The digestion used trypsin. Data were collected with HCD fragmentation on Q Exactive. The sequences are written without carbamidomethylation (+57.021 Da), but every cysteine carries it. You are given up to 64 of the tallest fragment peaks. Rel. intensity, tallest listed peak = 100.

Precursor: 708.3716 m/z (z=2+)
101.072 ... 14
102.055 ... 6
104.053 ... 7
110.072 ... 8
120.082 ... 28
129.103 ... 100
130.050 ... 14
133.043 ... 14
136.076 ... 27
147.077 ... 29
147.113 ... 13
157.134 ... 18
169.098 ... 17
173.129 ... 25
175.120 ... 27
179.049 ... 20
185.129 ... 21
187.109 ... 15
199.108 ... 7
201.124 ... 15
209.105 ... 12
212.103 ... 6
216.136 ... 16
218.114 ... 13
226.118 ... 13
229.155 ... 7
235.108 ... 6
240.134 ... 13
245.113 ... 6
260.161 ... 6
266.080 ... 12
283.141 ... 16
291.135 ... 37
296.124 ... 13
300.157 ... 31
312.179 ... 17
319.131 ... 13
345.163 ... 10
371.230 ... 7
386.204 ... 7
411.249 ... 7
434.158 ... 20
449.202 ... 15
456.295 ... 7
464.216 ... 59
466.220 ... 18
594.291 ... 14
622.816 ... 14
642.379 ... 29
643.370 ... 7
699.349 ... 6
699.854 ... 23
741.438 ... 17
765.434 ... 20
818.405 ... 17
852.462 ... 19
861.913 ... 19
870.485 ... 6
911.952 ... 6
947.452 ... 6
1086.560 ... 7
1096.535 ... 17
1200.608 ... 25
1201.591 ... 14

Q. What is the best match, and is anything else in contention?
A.
- SKDNTEVWARPL: near certain, 99%

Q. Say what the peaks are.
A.
* 102.055 = E immonium
* 199.108 = b2-NH3
* 216.136 = b2
* 229.155 = y2
* 371.230 = y6²⁺
* 456.295 = y4
* 594.291 = b10²⁺
* 642.379 = y5
* 699.349 = prec-H2O²⁺
* 699.854 = prec-NH3²⁺
* 741.438 = y6
* 852.462 = y7-H2O
* 870.485 = y7
* 1200.608 = y10

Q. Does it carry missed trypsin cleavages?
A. It contains 1, located after K2.